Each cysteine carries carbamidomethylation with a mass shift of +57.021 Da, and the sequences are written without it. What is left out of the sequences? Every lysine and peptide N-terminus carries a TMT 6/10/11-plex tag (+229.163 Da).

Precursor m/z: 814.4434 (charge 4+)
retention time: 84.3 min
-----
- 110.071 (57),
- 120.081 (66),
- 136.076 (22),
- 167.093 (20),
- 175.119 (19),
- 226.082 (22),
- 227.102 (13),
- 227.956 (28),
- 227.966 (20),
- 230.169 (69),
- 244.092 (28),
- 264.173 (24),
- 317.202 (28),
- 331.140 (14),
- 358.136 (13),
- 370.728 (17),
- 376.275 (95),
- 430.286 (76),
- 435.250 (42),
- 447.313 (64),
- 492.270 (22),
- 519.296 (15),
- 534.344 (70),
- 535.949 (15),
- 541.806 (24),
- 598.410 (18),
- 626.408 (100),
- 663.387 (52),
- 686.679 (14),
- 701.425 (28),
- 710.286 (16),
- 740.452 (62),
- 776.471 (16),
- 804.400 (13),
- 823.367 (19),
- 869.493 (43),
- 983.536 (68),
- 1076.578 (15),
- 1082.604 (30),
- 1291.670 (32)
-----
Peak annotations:
376.275 y(1) +K
447.313 y(2) +A
534.344 y(3) +S
663.387 y(4) +E
776.471 y(5) +L
1076.578 y(8) +AND
1291.670 y(10) +SQ
317.202 b(1) +S
430.286 b(2) +L
626.408 b(4) +PV
740.452 b(5) +N
869.493 b(6) +E
983.536 b(7) +N
1082.604 b(8) +V
598.410 a(4)
226.082 internal-NE-H2O
244.092 internal-NE
358.136 internal-NEN
110.071 imm(H)
120.081 imm(F)
230.169 intact tag
Peptide call: SLPVNENVFNSLILGHSQANDLESAK
Confidence: 0.99
Chemical formula: C137[13C]8H234N36[15N]2O46 | Precursor mass error: +3.0 ppm | Bonds covered: 14 of 25 | Neutral mass: 3253.744 Da

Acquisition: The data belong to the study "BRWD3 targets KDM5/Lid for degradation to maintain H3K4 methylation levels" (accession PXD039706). Sampled organism(s): Drosophila melanogaster. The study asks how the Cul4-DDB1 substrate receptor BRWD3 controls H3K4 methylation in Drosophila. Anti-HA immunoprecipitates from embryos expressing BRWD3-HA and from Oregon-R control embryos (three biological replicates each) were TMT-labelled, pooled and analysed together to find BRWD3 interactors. Sample conditions: material: embryos; time: 18-24 h after egg laying; extract: anti-HA immunoprecipitation; mixed conditions: BRWD3-HA IP and Oregon-R control IP, 3 replicates each. The protein sample was treated with trypsin for digestion. Acquisition details: instrument Orbitrap Fusion, fragmentation HCD.